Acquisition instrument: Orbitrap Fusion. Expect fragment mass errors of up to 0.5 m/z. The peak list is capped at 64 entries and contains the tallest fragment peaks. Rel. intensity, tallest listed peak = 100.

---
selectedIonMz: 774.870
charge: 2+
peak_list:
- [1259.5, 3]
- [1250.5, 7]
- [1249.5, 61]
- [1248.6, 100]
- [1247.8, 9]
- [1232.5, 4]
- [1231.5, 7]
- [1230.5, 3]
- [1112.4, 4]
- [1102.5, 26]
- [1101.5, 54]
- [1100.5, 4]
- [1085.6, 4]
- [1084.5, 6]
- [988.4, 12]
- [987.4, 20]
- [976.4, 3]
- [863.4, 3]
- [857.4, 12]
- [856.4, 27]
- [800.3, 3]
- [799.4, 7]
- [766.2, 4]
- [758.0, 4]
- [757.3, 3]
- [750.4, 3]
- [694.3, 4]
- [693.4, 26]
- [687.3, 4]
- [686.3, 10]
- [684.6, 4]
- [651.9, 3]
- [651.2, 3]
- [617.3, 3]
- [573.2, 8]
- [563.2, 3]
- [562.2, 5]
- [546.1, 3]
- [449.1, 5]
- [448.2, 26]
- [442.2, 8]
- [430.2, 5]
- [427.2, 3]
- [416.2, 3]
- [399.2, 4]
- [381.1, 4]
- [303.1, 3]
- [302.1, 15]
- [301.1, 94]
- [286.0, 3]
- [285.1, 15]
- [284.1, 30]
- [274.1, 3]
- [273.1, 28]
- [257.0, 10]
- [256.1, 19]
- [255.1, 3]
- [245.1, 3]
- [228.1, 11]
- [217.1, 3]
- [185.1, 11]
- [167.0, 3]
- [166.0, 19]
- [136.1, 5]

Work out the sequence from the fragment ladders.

In neutral form, the 2+ precursor at m/z 774.870 has a mass of 1547.725 Da.

y fragments, read from the C-terminus, starting with one water and one proton (19.018):
y(n) 185.1: +166.1 = an unresolved gap
y(n) 256.1: +71.0 = A
y(n) 442.2: +186.1 = a gap that fits W, or A + D, or E + G, or S + V (order open)
y(n) 573.2: +131.0 = M
y(n) 686.3: +113.1 = L/I
y(n) 799.4: +113.1 = L/I
y(n) 856.4: +57.0 = G
y(n) 987.4: +131.0 = M
y(n) 1101.5: +114.1 = N
y(n) 1248.6: +147.1 = F
Taking the last y ion from MH+ leaves 300.1 = a gap that fits H + Y, or N + W (order open)

b series | from N-terminus | start H+ (1.007):
b2 301.1: +300.1 = a gap that fits H + Y, or N + W (order open)
b3 448.2: +147.1 = F
b4 562.2: +114.0 = N
b6 750.4: +188.2 = a gap that fits G + M, or S + T (order open)
b7 863.4: +113.0 = L/I
b8 976.4: +113.0 = L/I

From these steps alone: <gap 300.1>FNMGLLM<gap 186.1>A<gap 166.1>. Mass does not tell L from I, so L stands for either.

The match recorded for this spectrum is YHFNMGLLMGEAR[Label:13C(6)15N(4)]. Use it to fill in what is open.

YH weighs 300.122, for the gap of 300.1.
GE weighs 186.064, for the gap of 186.1.
R[Label:13C(6)15N(4)] weighs 166.109, for the gap of 166.1.
Its calculated mass is 1547.725 Da, and the precursor gives 1547.725.

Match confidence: 0.99
Annotation: y11 = 1248.6; b2 = 301.1; y11 isotope = 1249.5; y10 = 1101.5; b2-NH3 = 284.1; a2 = 273.1; y8 = 856.4; y12 2+ or b5 = 693.4; b3 = 448.2; y10 isotope = 1102.5; y9 = 987.4; y2 = 256.1; y8 isotope = 857.4; y9 isotope = 988.4; y1 = 185.1; y6 = 686.3; y5 = 573.2; y4 = 442.2; y11-NH3 = 1231.5; y7 = 799.4; y10-NH3 = 1084.5; b3 isotope = 449.1; b4 = 562.2; b3-H2O = 430.2; y10-NH3 isotope = 1085.6; y6 isotope = 687.3; y11-NH3 isotope = 1232.5; b7 = 863.4; y11-H2O = 1230.5; b6 = 750.4; y7 isotope = 800.3; b8 = 976.4